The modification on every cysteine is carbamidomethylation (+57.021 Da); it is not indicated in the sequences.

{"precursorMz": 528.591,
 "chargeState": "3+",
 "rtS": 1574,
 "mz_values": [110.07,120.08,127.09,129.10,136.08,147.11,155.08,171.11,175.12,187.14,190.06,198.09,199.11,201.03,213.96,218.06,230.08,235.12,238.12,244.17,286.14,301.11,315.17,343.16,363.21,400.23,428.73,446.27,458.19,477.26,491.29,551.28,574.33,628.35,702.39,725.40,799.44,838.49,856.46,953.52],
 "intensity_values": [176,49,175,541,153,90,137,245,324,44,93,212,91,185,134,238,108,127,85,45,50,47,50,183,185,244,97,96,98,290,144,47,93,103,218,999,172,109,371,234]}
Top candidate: GCADGGIDIPHSTKR - 0.99
Mods: only the fixed ones
Formula: C64H106N22O23S
Theoretical neutral mass: 1582.7522 Da
Backbone bonds with an ion: 7 of 14
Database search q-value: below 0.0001
Measured neutral mass: 1582.751 Da
Residues whose order the peaks leave open: G1-C2, A3-I7, S12-K14
Matched peaks:
y_1: 175.12
y_4: 491.29
y_5: 628.35
y_6: 725.40
y_6^2+: 363.21
y_7: 838.49
y_8: 953.52
y_8^2+: 477.26
b_2: 218.06
a_2: 190.06
int(GI): 171.11
int(DGG): 230.08
int(PH): 235.12
int(GID): 286.14
int(ADGG): 301.11
int(DGGI): 343.16
imm. H: 110.07
Probably mixed in: TPGPGAQSALR (2+, m/z 527.79): b_2 199.11, y_4 446.27, y_5 574.33, y_7 702.39, y_8 799.44, y_9 856.46

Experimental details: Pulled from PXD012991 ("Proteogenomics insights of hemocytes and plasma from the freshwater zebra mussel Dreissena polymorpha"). The biological source of the sample is Dreissena polymorpha. Proteolytic enzyme: trypsin. Recorded on Q Exactive.